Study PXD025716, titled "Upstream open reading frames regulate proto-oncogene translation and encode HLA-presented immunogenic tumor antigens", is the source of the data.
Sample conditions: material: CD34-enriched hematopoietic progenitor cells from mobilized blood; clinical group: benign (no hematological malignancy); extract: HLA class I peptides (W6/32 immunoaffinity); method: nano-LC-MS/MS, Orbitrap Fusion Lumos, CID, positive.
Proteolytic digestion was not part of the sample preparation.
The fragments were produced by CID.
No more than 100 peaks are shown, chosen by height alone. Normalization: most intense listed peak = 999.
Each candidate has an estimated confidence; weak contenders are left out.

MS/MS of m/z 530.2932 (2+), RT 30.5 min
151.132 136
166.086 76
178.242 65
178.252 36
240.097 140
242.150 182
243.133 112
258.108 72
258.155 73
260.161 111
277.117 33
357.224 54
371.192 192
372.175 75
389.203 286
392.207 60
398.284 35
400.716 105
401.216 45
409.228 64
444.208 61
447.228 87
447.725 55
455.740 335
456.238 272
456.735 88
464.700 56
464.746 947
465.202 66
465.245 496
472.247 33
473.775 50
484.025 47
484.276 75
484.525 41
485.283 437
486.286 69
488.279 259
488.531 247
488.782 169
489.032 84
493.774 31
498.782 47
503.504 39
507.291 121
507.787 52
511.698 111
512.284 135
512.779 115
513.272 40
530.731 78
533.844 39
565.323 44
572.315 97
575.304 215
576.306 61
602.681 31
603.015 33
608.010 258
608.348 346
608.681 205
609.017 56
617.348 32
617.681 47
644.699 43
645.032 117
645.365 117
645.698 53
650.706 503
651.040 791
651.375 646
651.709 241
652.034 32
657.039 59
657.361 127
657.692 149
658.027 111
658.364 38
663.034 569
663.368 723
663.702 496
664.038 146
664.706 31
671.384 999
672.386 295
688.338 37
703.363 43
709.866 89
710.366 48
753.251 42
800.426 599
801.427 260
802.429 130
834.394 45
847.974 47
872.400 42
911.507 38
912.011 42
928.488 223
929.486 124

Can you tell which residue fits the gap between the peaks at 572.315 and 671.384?
It works out to 99.069, which fits valine (V) (residue mass 99.068).

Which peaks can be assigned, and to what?
* 260.161 = y2
* 389.203 = y3
* 575.304 = y5
* 703.363 = y6
* 258.155 = b2
* 357.224 = b3
* 485.283 = b4
* 572.315 = b5
* 671.384 = b6
* 800.426 = b7
* 400.716 = b7^2
* 928.488 = b8
* 464.746 = b8^2
* 242.150 = y2-H2O
* 243.133 = y2-NH3
* 371.192 = y3-H2O
* 372.175 = y3-NH3
* 392.207 = b7-NH3^2
* 455.740 = b8-H2O^2
* 444.208 = int. QSVE
* 401.216 = b7^2 13C
* 456.238 = b8-H2O^2 13C
* 456.735 = b8-H2O^2 13C2
* 465.245 = b8^2 13C
* 486.286 = b4 13C
* 576.306 = y5 13C
* 672.386 = b6 13C
* 801.427 = b7 13C
* 802.429 = b7 13C2
* 929.486 = b8 13C

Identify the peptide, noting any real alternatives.
TRVQSVEQI (very strong)

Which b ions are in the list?
b2, b3, b4, b5, b6, b7 and b8.

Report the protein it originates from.
C-terminal-binding protein 1 (CTBP1, Q13363), residues 154 to 162 (shared; other genes: 1).